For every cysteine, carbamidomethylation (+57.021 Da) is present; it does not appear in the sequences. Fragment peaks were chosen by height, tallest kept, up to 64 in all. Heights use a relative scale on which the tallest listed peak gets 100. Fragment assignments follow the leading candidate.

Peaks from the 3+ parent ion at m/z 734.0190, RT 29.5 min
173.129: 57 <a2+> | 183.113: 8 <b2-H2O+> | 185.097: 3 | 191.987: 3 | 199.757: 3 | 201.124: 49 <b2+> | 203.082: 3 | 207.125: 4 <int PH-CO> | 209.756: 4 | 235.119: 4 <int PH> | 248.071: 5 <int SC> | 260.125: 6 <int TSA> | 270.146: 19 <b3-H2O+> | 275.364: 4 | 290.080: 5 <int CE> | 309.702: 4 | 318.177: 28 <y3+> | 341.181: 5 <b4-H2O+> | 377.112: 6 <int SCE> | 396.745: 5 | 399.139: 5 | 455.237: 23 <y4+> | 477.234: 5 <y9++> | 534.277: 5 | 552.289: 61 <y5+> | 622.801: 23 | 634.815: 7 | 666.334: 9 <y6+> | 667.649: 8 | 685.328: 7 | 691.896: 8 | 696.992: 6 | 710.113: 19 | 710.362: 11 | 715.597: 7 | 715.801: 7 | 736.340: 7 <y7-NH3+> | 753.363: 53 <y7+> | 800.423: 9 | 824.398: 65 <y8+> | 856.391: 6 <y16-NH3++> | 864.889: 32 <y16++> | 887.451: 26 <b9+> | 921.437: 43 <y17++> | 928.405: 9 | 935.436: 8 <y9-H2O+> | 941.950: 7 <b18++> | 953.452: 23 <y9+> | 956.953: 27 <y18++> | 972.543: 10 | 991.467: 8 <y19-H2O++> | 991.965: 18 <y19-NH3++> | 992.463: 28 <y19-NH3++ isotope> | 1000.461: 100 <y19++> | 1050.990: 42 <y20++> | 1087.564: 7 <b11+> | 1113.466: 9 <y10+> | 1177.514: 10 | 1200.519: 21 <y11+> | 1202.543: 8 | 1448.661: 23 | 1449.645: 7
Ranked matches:
* VTSALSRDGISCEASNPHGNK, 0.99
Modified residues: only the fixed ones | Precursor mass error: +0.6 ppm | Explained intensity: 79% | From protein: Basal cell adhesion molecule (BCAM, P50895) | Protein positions: 511-531 | Measured neutral mass: 2199.035 Da | Stretches of unproven order: S6-G9, G19-K21

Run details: The sample was prepared from Homo sapiens. The proteins had been digested by trypsin. The fragments were produced by HCD.